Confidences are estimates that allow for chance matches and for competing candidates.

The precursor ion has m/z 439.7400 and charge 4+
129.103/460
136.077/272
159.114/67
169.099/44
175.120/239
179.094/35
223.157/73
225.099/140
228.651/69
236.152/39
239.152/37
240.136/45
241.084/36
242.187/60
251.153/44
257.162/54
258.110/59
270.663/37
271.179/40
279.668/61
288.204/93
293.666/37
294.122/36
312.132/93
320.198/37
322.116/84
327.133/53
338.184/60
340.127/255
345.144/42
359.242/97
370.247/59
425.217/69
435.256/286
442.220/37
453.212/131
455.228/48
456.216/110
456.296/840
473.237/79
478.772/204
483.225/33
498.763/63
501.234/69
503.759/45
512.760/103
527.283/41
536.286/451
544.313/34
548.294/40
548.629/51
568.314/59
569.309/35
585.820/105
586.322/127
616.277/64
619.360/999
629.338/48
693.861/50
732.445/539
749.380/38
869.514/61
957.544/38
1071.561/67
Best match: IKQESVN[+0.9840]SHIYPAIR
Confidence: almost certain, 99%
Next best: none
Modifications: deamidation on N7
Elemental formula: C78H126N22O24
Precursor error: -0.4 ppm
Share of listed intensity explained: 79%
Cleavages seen: 14 of 14
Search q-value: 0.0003
Observed mass: 1754.931 Da
Fragment matches:
129.103/460 <?>
136.077/272 <Imm-Y>
159.114/67 <?>
169.099/44 <int PA>
175.120/239 <y1>
179.094/35 <?>
223.157/73 <int HI-CO>
225.099/140 <int SH>
228.651/69 <y4²⁺>
236.152/39 <?>
239.152/37 <?>
240.136/45 <?>
241.084/36 <?>
242.187/60 <b2>
251.153/44 <int HI>
257.162/54 <int KQ>
258.110/59 <int QE>
270.663/37 <?>
271.179/40 <y2-NH3>
279.668/61 <?>
288.204/93 <y2>
293.666/37 <b5²⁺>
294.122/36 <?>
312.132/93 <?>
320.198/37 <?>
322.116/84 <int N[+0.9840]SH-H2O>
327.133/53 <int QES-H2O>
338.184/60 <int SHI>
340.127/255 <int N[+0.9840]SH>
345.144/42 <int QES>
359.242/97 <y3>
370.247/59 <b3>
425.217/69 <?>
435.256/286 <y7²⁺>
442.220/37 <?>
453.212/131 <int N[+0.9840]SHI>
455.228/48 <?>
456.216/110 <?>
456.296/840 <y4>
473.237/79 <int KQES>
478.772/204 <y8²⁺>
483.225/33 <?>
498.763/63 <?>
501.234/69 <?>
503.759/45 <b9-H2O²⁺>
512.760/103 <b9²⁺>
527.283/41 <y9-H2O²⁺>
536.286/451 <y9²⁺>
544.313/34 <?>
548.294/40 <y14³⁺>
548.629/51 <y14³⁺+i>
568.314/59 <b5-H2O>
569.309/35 <?>
585.820/105 <y10²⁺>
586.322/127 <b5>
616.277/64 <?>
619.360/999 <y5>
629.338/48 <y11²⁺>
693.861/50 <y12²⁺>
732.445/539 <y6>
749.380/38 <y13-NH3²⁺>
869.514/61 <?>
957.544/38 <?>
1071.561/67 <y9>

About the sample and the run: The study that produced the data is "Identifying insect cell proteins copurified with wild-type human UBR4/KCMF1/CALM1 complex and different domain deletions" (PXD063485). Sample origin: Trichoplusia ni. Conditions of this sample: strain: High Five cells; material: purified recombinant human UBR4/KCMF1/CALM1 complex with copurified insect proteins; extract: HisTrap affinity and size-exclusion purification. Cleavage enzyme: trypsin. Fragmentation was carried out by HCD, with Orbitrap Exploris 480 as the instrument.